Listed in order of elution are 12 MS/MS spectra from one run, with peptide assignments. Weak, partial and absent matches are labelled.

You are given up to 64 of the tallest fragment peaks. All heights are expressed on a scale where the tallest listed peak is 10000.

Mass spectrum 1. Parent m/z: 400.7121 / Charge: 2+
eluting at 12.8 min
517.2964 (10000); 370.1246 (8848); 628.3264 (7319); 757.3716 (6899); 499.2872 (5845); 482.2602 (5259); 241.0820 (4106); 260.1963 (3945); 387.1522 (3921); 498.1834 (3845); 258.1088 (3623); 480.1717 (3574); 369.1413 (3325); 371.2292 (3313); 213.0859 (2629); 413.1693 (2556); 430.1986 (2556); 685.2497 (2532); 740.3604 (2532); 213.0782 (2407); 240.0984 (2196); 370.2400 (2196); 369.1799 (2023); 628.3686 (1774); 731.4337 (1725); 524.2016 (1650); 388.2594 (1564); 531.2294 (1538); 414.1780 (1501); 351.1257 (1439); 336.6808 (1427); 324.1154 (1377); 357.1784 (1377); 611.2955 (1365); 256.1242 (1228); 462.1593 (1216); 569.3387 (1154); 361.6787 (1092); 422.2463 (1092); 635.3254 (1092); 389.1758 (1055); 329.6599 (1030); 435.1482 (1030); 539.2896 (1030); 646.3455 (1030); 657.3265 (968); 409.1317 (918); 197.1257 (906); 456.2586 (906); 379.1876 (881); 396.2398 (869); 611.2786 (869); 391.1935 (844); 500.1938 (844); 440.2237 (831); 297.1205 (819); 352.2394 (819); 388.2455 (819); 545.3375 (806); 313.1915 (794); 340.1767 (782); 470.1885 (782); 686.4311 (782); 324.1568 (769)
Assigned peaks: 260.20 [y2]; 388.26 [y3]; 517.30 [y4]; 646.35 [y5]; 413.17 [b4]; 371.23 [y3-NH3]; 499.29 [y4-H2O]; 628.33 [y5-H2O]; 524.20 [b5-NH3]; 256.12 [a3]; 369.14 [int EEQ-H2O]; 387.15 [int EEQ]; 470.19 [int T(-18.01)EEQ]
Matches:
#1 AT(-18.01)EEQLK 50%
#2 ATE(-18.01)EQLK 35%
#3 ATEE(-18.01)QLK 5%
Species: Bos taurus

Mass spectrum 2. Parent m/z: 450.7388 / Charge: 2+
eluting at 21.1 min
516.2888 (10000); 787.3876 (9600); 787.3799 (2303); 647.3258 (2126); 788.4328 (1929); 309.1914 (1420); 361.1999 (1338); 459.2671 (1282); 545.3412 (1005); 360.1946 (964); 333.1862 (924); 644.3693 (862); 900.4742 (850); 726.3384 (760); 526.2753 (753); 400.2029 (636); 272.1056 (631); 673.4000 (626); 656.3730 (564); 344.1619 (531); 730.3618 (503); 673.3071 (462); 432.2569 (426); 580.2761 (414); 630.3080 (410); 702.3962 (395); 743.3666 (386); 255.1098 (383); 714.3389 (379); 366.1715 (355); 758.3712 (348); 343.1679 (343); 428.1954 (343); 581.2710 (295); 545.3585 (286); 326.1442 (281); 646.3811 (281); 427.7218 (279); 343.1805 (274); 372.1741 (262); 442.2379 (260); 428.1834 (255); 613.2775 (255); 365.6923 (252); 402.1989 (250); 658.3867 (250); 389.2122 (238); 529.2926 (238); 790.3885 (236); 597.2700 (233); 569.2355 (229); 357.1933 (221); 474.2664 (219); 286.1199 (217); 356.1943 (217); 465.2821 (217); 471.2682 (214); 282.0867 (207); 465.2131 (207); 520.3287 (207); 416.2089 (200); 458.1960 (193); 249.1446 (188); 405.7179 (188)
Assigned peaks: 360.19 [y3]; 459.27 [y4]; 516.29 [y5]; 647.33 [y6]; 730.36 [y7]; 365.69 [y7 2+]; 787.39 [y8]; 343.17 [y3-NH3]; 442.24 [y4-NH3]; 630.31 [y6-NH3]; 900.47 [prec]; 272.11 [int GT(-18.01)M]
Matches:
#1 IGT(-18.01)MGVNAR 90%
Modified residues: dehydration on T3
Share of listed intensity explained: 53%
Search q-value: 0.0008
Species: Caulobacter vibrioides

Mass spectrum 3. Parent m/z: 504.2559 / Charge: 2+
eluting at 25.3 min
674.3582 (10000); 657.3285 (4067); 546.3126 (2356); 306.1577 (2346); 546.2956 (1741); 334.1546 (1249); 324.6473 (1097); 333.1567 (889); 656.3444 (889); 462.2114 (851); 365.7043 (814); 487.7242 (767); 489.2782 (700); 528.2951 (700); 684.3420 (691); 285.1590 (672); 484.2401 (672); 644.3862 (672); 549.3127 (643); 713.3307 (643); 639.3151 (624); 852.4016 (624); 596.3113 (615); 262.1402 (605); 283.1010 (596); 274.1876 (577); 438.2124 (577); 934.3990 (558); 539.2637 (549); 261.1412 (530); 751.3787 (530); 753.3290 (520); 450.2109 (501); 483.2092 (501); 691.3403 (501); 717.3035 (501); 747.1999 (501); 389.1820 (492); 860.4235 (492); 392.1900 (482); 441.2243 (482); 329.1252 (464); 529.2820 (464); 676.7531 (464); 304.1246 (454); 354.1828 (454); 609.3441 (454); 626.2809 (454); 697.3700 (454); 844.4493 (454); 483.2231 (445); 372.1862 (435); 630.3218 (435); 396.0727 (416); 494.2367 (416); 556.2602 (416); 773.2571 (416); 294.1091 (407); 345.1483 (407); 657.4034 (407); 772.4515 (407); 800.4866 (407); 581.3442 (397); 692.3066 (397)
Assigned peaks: 274.19 [y2]; 489.28 [y4]; 546.30 [y5]; 674.36 [y6]; 334.15 [b2]; 462.21 [b3]; 528.30 [y5-H2O]; 656.34 [y6-H2O]; 657.33 [y6-NH3]; 717.30 [b6-NH3]; 306.16 [a2]; 372.19 [int GTNV]
Matches:
#1 FWQGTNVR 99%
Modified residues: none
Share of listed intensity explained: 45%
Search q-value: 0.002
Species: Caulobacter vibrioides
Peptide ends: one end was not made by the enzyme

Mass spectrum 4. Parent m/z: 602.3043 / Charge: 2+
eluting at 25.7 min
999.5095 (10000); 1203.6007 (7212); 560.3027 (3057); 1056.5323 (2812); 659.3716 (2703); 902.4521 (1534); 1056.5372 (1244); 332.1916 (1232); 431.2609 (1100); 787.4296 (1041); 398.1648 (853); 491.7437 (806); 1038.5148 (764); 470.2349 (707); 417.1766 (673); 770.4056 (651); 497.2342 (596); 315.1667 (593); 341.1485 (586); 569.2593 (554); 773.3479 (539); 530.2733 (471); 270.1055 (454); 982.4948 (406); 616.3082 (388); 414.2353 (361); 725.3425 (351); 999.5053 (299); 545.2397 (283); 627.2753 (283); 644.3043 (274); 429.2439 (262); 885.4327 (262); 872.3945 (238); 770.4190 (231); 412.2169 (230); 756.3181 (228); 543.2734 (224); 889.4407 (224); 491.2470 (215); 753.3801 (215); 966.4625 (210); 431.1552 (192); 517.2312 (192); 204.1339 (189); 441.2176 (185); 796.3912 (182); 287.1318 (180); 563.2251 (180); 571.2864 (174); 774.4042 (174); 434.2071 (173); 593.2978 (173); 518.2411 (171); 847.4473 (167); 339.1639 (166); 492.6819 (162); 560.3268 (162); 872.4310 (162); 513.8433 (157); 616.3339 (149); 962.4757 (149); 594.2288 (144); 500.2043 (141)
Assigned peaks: 204.13 [y2]; 332.19 [y3]; 431.26 [y4]; 560.30 [y5]; 659.37 [y6]; 787.43 [y7]; 902.45 [y8]; 999.51 [y9]; 1056.53 [y10]; 417.18 [b4]; 545.24 [b5]; 644.30 [b6]; 773.35 [b7]; 315.17 [y3-NH3]; 414.24 [y4-NH3]; 543.27 [y5-NH3]; 770.41 [y7-NH3]; 885.43 [y8-NH3]; 491.74 [y9-NH3 2+]; 1038.51 [y10-H2O]; 627.28 [b6-NH3]; 756.32 [b7-NH3]; 616.31 [a6]; 593.30 [prec-H2O 2+]; 1203.60 [prec]; 398.16 [int GPDQ]; 569.26 [int PDQVE]
Matches:
#1 FGPDQVEVQGK 99%
Modified residues: none
Share of listed intensity explained: 79%
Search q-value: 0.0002
Species: Caulobacter vibrioides
Peptide ends: one end was not made by the enzyme

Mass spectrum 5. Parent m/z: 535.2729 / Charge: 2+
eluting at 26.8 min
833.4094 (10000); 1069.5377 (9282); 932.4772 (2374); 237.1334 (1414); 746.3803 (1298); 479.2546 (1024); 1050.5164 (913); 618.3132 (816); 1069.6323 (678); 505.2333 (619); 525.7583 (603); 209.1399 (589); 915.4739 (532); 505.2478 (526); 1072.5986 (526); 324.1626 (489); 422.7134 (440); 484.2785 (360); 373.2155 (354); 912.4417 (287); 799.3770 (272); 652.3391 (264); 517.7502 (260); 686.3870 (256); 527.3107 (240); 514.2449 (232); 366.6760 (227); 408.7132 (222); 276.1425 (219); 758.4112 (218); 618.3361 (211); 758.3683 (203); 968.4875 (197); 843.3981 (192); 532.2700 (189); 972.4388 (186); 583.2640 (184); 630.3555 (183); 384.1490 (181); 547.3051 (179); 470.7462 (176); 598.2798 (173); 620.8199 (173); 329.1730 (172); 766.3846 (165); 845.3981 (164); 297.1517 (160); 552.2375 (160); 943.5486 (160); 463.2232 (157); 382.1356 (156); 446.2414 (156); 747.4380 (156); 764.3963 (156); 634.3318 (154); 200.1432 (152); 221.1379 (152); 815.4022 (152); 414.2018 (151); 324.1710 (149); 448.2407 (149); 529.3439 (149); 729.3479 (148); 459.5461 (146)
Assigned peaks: 505.23 [y4]; 618.31 [y5]; 746.38 [y6]; 833.41 [y7]; 932.48 [y8]; 237.13 [b2]; 324.16 [b3]; 652.34 [b6]; 766.38 [b7]; 729.35 [y6-NH3]; 815.40 [y7-H2O]; 547.31 [b5-H2O]; 634.33 [b6-H2O]; 209.14 [a2]; 1069.54 [prec]
Matches:
#1 HVSQISNER 99%
Modified residues: none
Share of listed intensity explained: 68%
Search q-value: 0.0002
Species: Caulobacter vibrioides
Peptide ends: one end was not made by the enzyme

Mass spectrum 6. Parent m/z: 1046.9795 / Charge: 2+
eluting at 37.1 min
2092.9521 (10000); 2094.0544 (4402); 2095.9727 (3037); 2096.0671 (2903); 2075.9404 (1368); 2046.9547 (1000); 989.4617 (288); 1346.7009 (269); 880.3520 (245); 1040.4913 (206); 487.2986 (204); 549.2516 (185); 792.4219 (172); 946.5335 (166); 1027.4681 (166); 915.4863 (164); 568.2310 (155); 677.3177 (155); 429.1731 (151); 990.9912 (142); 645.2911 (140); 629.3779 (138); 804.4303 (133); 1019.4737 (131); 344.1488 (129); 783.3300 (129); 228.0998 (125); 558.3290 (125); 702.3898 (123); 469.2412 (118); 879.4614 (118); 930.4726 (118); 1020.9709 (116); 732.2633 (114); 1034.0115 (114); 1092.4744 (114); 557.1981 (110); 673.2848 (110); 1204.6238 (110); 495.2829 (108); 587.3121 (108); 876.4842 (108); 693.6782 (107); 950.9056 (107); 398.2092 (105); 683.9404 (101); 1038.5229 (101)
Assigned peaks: 487.30 [y5]; 558.33 [y6]; 629.38 [y7]; 792.42 [y8]; 1204.62 [y11]; 989.46 [y18 2+]; 950.91 [b18-H2O 2+]; 2092.95 [prec]
Matches:
#1 DAQDWDASFQHYAAGAAIR 85%
Modified residues: none
Share of listed intensity explained: 39%
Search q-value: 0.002
Species: Caulobacter vibrioides
Peptide ends: one end was not made by the enzyme

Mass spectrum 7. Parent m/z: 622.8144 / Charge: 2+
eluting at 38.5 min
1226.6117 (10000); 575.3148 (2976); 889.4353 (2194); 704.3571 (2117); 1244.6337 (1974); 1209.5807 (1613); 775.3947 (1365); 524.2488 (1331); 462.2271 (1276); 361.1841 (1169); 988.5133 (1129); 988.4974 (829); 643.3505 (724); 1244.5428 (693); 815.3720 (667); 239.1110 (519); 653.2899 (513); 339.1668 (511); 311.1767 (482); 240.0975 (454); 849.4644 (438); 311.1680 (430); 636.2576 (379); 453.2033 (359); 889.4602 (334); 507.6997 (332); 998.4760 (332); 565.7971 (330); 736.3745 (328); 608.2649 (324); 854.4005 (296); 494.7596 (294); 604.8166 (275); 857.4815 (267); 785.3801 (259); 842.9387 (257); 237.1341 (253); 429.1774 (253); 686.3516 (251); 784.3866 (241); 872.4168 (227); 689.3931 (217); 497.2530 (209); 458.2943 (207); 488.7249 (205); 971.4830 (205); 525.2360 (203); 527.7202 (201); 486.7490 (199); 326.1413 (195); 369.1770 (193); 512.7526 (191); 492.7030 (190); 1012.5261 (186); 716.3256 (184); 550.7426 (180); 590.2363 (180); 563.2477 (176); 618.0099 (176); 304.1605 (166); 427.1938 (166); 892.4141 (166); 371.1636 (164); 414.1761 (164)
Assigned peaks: 304.16 [y2]; 361.18 [y3]; 462.23 [y4]; 575.31 [y5]; 704.36 [y6]; 775.39 [y7]; 889.44 [y8]; 988.51 [y9]; 494.76 [y9 2+]; 686.35 [y6-H2O]; 872.42 [y8-NH3]; 971.48 [y9-NH3]; 239.11 [b2-H2O]; 240.10 [b2-NH3]; 339.17 [b3-NH3]; 453.20 [b4-NH3]; 524.25 [b5-NH3]; 653.29 [b6-NH3]
Matches:
#1 QQVNAELTGER 99%
Modified residues: none
Share of listed intensity explained: 39%
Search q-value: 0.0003
Species: Caulobacter vibrioides
Peptide ends: one end was not made by the enzyme

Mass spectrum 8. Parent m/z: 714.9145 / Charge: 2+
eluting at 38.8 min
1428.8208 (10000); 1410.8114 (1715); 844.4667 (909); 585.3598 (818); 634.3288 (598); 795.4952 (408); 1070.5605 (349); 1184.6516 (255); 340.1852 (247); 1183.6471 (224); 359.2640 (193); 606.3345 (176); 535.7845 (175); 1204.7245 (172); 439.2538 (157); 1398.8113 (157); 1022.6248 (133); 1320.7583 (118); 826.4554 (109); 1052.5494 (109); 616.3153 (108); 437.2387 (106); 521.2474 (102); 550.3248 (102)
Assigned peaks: 359.26 [y3]; 585.36 [y5]; 795.50 [y7]; 1022.62 [y10]; 1204.72 [y12]; 521.25 [b6]; 634.33 [b7]; 844.47 [b9]; 1070.56 [b11]; 535.78 [b11 2+]; 1183.65 [b12]; 616.32 [b7-H2O]; 826.46 [b9-H2O]; 1052.55 [b11-H2O]; 606.33 [a7]; 1428.82 [prec]; 340.19 [int LPE]; 437.24 [int PLPE]; 439.25 [int PELV]; 550.32 [int PLPEL]; 1184.65 [b12 iso1]
Matches:
#1 HST(-18.01)VGGLPLPELVK 75%
#2 HS(-18.01)TVGGLPLPELVK 15%
Species: Caulobacter vibrioides

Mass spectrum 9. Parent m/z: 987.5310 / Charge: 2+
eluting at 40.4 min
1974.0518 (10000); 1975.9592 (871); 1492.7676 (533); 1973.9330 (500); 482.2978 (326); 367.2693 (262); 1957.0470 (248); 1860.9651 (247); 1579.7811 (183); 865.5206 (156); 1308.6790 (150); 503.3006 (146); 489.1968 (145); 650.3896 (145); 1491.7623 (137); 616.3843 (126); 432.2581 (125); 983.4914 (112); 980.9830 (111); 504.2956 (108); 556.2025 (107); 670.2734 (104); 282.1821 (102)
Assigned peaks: 1492.77 [y14]; 1579.78 [y15]; 1860.97 [y18]; 282.18 [b3]; 482.30 [b5]; 650.39 [b7]; 1974.05 [prec]
Matches:
#1 LPALSPATLQSESLGQSFK 90%
Modified residues: none
Share of listed intensity explained: 77%
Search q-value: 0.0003
Species: Caulobacter vibrioides
Peptide ends: one end was not made by the enzyme

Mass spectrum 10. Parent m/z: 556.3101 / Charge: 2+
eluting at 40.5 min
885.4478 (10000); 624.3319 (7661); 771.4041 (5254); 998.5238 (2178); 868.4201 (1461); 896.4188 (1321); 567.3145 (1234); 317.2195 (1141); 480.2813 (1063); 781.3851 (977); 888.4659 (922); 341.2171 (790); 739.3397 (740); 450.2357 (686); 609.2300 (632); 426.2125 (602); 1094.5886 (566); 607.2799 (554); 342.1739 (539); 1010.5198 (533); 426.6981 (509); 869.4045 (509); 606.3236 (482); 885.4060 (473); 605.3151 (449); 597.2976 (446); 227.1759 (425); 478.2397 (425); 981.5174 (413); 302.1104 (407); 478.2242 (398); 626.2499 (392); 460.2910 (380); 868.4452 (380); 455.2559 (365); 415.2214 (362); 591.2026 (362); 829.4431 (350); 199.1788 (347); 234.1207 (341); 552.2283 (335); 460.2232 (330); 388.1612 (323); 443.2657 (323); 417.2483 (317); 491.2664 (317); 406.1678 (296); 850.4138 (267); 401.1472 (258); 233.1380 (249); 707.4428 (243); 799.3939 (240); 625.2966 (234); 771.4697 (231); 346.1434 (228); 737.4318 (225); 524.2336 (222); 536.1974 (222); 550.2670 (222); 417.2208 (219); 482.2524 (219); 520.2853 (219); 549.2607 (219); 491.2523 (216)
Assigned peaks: 317.22 [y3]; 480.28 [y4]; 567.31 [y5]; 624.33 [y6]; 771.40 [y7]; 885.45 [y8]; 998.52 [y9]; 227.18 [b2]; 341.22 [b3]; 606.32 [y6-H2O]; 868.42 [y8-NH3]; 491.25 [y9-NH3 2+]; 199.18 [a2]
Matches:
#1 LLNFGSYGLK 99%
Modified residues: none
Share of listed intensity explained: 61%
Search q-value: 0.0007
Species: Caulobacter vibrioides
Peptide ends: one end was not made by the enzyme

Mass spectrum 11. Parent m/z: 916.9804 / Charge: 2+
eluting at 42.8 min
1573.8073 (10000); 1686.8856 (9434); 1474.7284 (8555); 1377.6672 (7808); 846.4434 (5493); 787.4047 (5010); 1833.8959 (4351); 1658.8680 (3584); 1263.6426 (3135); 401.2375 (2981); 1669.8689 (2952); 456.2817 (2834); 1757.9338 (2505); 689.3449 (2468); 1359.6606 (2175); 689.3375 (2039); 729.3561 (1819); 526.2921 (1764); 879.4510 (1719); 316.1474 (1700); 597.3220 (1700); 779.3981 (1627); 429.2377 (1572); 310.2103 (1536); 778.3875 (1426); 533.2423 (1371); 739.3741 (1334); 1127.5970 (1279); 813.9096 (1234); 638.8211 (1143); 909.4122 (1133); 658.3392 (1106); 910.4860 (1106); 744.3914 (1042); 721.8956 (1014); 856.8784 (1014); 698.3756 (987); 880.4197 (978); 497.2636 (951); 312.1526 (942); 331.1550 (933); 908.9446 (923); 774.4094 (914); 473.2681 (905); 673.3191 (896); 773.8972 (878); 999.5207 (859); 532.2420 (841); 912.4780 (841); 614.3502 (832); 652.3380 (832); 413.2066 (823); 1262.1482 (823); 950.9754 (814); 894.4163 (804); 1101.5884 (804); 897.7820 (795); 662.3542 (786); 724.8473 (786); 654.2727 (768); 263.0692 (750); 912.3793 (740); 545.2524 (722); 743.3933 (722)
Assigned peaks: 456.28 [y5]; 743.39 [y8]; 316.15 [b3]; 429.24 [b4]; 846.44 [b7]; 1377.67 [b12]; 689.34 [b12 2+]; 1474.73 [b13]; 1573.81 [b14]; 787.40 [b14 2+]; 1686.89 [b15]; 1757.93 [b16]; 879.45 [b16 2+]; 673.32 [b6-NH3]; 1359.66 [b12-H2O]; 729.36 [b13-NH3 2+]; 778.39 [b14-H2O 2+]; 1669.87 [b15-NH3]; 401.24 [a4]; 310.21 [int PVI]; 312.15 [int DPV]; 413.21 [int TDPV]; 532.24 [int PFATD]
Matches:
#1 LSDLFNRPFATDPVIAG 99%
Modified residues: none
Share of listed intensity explained: 60%
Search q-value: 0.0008
Species: Caulobacter vibrioides
Peptide ends: one end was not made by the enzyme

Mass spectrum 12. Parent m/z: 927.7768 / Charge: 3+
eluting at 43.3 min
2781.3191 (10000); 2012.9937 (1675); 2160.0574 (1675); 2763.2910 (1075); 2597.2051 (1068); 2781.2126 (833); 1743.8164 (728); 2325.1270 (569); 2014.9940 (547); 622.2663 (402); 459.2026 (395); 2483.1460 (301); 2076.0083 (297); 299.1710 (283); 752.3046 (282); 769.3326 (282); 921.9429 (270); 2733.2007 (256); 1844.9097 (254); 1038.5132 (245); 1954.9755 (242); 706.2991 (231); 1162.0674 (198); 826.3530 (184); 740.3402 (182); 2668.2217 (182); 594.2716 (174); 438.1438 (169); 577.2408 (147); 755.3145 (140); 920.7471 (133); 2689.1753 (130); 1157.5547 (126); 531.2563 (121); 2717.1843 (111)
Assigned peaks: 706.30 [y7]; 1743.82 [y16]; 921.94 [y17 2+]; 2012.99 [y19]; 2160.06 [y20]; 1162.07 [y21 2+]; 2483.15 [y22]; 2597.21 [y23]; 2668.22 [y24]; 299.17 [b3]; 459.20 [b4]; 622.27 [b5]; 769.33 [b6]; 826.35 [b7]; 1038.51 [b9]; 2076.01 [b18]; 752.30 [b6-NH3]; 594.27 [a5]; 2781.32 [prec]; 438.14 [int NC(+57.02)Y]
Matches:
#1 LANC(+57.02)YFGIVPNVVRDELDQN(+0.98)GDGSK 80%
#2 LANC(+57.02)YFGIVPNVVRDELDQ(+0.98)NGDGSK 10%
Species: Caulobacter vibrioides

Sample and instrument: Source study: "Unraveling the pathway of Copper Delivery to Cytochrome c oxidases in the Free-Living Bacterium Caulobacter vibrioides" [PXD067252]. The sample derives from Caulobacter vibrioides NA1000. Cleaved with trypsin. Spectrometer: timsTOF Pro.